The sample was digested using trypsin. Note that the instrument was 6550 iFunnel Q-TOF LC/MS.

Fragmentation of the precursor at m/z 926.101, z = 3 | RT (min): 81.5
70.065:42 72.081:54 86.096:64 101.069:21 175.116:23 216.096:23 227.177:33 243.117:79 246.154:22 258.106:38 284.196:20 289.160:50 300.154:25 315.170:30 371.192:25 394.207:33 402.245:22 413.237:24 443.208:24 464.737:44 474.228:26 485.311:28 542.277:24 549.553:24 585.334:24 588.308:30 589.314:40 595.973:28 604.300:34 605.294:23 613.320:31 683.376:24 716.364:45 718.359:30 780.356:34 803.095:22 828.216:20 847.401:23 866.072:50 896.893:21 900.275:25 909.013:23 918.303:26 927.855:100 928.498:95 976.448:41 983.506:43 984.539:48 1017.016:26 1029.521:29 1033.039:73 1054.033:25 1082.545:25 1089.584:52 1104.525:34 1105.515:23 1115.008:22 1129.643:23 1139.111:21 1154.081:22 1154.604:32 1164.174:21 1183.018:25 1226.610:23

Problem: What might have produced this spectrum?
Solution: VEALEAQVNQMSQMLQEMQGELNR - firm, 99%

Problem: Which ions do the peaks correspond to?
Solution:
72.081	Imm-V
86.096	Imm-L/I
101.069	Imm-Q
175.116	y1
289.160	y2
300.154	b3
371.192	internal LQE
402.245	y3
413.237	b4
443.208	internal EALE
542.277	b5
588.308	y5
613.320	b6
716.364	y6
847.401	y7
976.448	y8
1082.545	b10
1104.525	y9